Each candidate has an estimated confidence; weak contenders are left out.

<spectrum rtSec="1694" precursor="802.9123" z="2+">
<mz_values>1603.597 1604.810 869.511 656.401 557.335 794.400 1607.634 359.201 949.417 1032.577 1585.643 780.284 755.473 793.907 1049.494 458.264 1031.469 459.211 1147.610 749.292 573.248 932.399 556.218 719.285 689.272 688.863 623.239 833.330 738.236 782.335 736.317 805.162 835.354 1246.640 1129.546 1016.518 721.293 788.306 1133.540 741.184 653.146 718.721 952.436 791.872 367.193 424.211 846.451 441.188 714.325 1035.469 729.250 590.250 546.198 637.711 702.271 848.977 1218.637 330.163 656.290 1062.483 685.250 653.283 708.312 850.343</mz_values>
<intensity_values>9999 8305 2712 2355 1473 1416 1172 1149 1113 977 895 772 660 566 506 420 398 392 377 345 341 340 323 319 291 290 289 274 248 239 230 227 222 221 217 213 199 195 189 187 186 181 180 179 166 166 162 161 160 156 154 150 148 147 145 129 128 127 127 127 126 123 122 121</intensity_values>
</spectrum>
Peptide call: LDTENYNVVVVSPR - 99%
Modified residues: none
From protein: NADH:ubiquinone reductase (non-electrogenic) (PDIGIT_LOCUS5317, A0A9W4UAD3)
Protein positions: 160-173
Residues the ladder does not order: L1-D2, S12-R14
Ion assignments:
330.163: b3
359.201: y3
441.188: b4-H2O
458.264: y4
459.211: b4
556.218: b5-NH3
557.335: y5
573.248: b5
656.401: y6
688.863: y12++
708.312: a6
719.285: b6-NH3
736.317: b6
755.473: y7
793.907: precursor-H2O++
794.400: precursor-NH3++
833.330: b7-NH3
850.343: b7
869.511: y8
932.399: b8-NH3
949.417: b8
1031.469: b9-NH3
1032.577: y9
1129.546: b10-H2O
1246.640: b11
1604.810: precursor

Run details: The sample was taken from Periconia digitata. The sample: strain: Y3 (CNCM I-4278); material: mycelium. Proteins were proteolysed with trypsin. Instrument | timsTOF Pro.